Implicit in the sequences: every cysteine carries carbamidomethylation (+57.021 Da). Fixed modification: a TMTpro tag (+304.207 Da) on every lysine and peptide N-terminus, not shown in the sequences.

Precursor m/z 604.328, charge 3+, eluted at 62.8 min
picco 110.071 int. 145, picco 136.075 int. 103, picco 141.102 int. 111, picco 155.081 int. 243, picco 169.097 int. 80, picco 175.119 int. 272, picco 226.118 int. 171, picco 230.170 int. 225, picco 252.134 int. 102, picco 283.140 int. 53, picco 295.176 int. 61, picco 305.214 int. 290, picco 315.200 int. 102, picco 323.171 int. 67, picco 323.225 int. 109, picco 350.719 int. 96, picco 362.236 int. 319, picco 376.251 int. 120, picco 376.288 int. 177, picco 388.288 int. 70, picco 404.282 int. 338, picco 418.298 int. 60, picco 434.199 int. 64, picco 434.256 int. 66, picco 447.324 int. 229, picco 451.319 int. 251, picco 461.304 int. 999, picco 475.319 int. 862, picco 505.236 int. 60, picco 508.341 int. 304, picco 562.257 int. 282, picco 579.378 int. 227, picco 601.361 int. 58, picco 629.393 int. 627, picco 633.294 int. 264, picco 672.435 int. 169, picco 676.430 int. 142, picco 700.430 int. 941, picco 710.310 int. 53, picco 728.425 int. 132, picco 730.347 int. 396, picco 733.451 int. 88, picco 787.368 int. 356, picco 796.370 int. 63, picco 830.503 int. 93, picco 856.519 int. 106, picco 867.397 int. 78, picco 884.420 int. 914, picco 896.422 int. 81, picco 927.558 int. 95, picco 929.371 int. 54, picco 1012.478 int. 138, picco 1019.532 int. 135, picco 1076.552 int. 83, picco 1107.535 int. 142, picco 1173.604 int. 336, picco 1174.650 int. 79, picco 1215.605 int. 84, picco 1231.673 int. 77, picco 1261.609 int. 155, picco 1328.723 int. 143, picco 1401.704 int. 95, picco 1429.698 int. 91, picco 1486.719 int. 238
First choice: GIPGAVGAPGPAGASGDR
Estimated probability: 99%
PTMs: only the fixed ones | Molecular formula: C71[13C]7H128N22[15N]2O25 | Monoisotopic mass: 1809.9658 Da | Explained intensity: 55% | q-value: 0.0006 | Protein match: Collagen alpha-2(I) chain (Col1a2, Q01149) | Position in protein: 682-699 | Taxon: Mus musculus
Peak annotations:
141.102	int AP-CO
155.081	int PG
169.097	int AP
175.119	y1
226.118	int PGA
252.134	int PGP
283.140	int GAPG
305.214	whole tag
323.171	int APGP
362.236	b1
434.199	y4
447.324	a2
475.319	b2
505.236	y5
562.257	y6
629.393	b4
633.294	y7
672.435	a5
700.430	b5
730.347	y8
787.368	y9
856.519	b7
867.397	y10-NH3
884.420	y10
927.558	b8
1012.478	y12

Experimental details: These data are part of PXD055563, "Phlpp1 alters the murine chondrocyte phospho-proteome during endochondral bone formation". Taxonomy: Mus musculus. Recorded for this sample: material: chondrocytes; extract: total protein (unenriched); fraction: 03. Protease for the digest: trypsin. Which instrument? Orbitrap Fusion Lumos.